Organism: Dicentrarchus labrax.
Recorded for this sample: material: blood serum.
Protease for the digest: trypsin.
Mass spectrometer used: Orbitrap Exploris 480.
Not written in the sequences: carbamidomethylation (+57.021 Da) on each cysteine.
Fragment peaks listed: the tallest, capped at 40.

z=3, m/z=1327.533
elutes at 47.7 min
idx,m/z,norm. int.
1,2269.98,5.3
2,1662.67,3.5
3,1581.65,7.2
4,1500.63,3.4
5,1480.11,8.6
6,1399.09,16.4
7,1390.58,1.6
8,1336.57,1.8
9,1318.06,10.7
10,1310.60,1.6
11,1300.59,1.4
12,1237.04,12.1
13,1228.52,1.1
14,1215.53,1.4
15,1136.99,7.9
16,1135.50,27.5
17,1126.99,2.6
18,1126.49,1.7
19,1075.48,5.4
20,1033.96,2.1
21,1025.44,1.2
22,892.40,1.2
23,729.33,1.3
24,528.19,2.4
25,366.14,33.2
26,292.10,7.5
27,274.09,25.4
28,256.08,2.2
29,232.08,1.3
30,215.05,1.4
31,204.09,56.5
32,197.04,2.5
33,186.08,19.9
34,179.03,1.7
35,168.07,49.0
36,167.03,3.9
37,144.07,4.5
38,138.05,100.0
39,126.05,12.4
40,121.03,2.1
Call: WLEHYYCFHGHN(+1913.68)FTR
Conf.: fairly high, 90%
Monoisotopic mass: 3979.5776 Da
Share of listed intensity explained: 85%
Cleavages seen: 3 of 14
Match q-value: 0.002
Observed mass: 3979.577 Da
Residues whose order the peaks leave open: W1-Y5, C7-H9, G10-R15
Fragment annotation: [(138.05, "HexNAc fragment oxonium"), (144.07, "HexNAc fragment oxonium"), (168.07, "HexNAc-2H2O oxonium"), (186.08, "HexNAc-H2O oxonium"), (204.09, "HexNAc oxonium"), (274.09, "NeuAc-H2O oxonium"), (292.10, "NeuAc oxonium"), (366.14, "HexHexNAc oxonium"), (528.19, "Hex2HexNAc oxonium"), (729.33, "b5"), (892.40, "b6"), (1033.96, "Y0++"), (1135.50, "Y1++"), (1237.04, "Y2++"), (1318.06, "Y3++"), (1336.57, "b9"), (1399.09, "Y4++"), (1480.11, "Y5++"), (2269.98, "Y1")]